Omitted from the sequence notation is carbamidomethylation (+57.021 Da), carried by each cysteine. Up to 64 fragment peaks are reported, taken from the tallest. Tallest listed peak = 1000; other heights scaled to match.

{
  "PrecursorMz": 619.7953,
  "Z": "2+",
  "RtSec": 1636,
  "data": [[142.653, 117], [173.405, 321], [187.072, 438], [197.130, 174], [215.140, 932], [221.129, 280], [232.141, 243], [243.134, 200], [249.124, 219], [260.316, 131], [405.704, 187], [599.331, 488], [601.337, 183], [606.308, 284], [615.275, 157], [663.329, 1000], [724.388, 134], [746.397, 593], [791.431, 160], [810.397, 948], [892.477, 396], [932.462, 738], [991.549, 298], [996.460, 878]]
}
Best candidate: EIGEFGGM(ox)AVGR, 90%
Calculated mass: 1237.5761 Da | Matched intensity: 75% | Bond coverage: 5 of 11 | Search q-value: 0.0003 | Protein's organism: Ferrimicrobium acidiphilum | Neutral mass: 1237.576 Da | Termini: one end was not made by the enzyme
Peaks accounted for: 187.072 internal GE, 215.140 a2, 232.141 y2, 243.134 b2, 405.704 y8^2, 599.331 y7-CH4SO, 606.308 y6, 615.275 b6-H2O, 663.329 y7, 746.397 y8-CH4SO, 810.397 y8, 932.462 y10-CH4SO, 996.460 y10

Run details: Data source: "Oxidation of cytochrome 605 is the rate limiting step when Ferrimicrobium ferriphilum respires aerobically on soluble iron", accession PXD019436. The biological source of the sample is Ferrimicrobium acidiphilum DSM 19497. Recorded for this sample: strain: DSM 19497; material: cells. The sample was digested using trypsin. Fragmentation: HCD; instrument: Orbitrap Fusion.